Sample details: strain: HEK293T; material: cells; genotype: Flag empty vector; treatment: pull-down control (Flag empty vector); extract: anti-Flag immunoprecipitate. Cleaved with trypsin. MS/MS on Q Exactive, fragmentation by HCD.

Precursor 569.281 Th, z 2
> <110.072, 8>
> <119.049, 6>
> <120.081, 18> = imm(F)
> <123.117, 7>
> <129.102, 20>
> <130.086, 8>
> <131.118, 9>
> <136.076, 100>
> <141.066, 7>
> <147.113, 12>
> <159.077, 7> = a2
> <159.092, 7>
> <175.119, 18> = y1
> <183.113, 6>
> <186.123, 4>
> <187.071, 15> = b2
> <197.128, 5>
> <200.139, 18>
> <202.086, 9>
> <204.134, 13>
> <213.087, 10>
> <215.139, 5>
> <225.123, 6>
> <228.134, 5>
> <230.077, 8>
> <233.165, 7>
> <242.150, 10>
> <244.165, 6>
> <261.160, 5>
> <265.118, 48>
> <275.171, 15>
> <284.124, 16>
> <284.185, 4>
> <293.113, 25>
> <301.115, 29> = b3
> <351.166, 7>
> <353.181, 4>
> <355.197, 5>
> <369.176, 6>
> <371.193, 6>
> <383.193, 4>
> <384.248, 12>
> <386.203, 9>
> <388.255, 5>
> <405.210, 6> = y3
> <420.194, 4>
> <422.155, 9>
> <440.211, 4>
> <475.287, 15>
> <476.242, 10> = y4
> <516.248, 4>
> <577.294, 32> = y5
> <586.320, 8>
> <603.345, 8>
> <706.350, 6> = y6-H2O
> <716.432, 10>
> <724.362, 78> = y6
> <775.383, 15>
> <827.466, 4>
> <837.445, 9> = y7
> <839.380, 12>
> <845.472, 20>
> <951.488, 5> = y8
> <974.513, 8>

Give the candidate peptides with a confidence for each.
ADNIFTATER
How sure: near certain
Other possibilities: n/a

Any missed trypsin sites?
No missed sites.

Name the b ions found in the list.
b2 and b3.

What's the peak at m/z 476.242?
The peak at m/z 476.242 comes from y4, that is, the last 4 residues (ATER), charge 1+.

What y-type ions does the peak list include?
y1, y3, y4, y5, y6, y7 and y8.